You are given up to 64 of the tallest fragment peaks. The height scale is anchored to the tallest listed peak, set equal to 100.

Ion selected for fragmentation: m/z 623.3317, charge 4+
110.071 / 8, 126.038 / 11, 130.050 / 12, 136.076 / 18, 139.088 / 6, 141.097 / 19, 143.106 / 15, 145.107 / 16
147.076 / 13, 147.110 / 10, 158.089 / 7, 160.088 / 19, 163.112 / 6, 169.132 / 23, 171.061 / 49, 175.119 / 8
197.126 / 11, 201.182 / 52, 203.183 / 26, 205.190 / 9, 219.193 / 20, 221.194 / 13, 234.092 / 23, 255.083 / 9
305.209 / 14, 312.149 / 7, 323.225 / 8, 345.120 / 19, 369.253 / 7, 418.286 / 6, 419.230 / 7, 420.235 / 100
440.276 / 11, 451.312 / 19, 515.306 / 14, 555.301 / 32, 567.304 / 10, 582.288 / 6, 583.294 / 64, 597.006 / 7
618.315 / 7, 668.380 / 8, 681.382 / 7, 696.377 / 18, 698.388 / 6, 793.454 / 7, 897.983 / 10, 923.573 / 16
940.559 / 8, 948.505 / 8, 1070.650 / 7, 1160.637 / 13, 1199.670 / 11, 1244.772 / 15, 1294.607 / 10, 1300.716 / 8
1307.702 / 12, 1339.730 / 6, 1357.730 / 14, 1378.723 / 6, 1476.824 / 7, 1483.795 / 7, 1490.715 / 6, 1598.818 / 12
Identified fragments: 451.31: y1 +K[iTRAQ8plex], 1483.80: y9, 1598.82: y10 +D, 897.98: y12++ +PV, 420.24: b1 +[iTRAQ8plex]-D, 583.29: b2 +Y, 696.38: b3 +I, 793.45: b4 +P, 555.30: a2, 668.38: a3, 136.08: imm. Y, 305.21: intact tag
Proposed peptide: [iTRAQ8plex]-DYIPVDQEELRDYVK[iTRAQ8plex]
Match confidence: 99%
Competing matches: none in contention
Theoretical neutral mass: 2489.3263 Da | Mass error: -11.5 ppm | Source protein: Cytoplasmic dynein 1 heavy chain 1 (Dync1h1, Q9JHU4) | Taxon: Mus musculus | Measured neutral mass: 2489.298 Da | Order not fixed by the main ion series: Q7-V14

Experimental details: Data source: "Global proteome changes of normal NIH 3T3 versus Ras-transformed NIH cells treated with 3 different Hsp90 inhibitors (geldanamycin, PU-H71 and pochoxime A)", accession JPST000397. Taxonomy: Mus musculus. Conditions of this sample: material: cultured fibroblast cells; time: 24 h treatment; medium: DMEM with 10% fetal bovine serum; mixed in run: normal NIH-3T3 and Ras-transformed NIH-3T3 cells treated with vehicle (DMSO), geldanamycin, PU-H71 or pochoxime A. The digesting enzyme was trypsin. The spectra were recorded on TripleTOF 5600.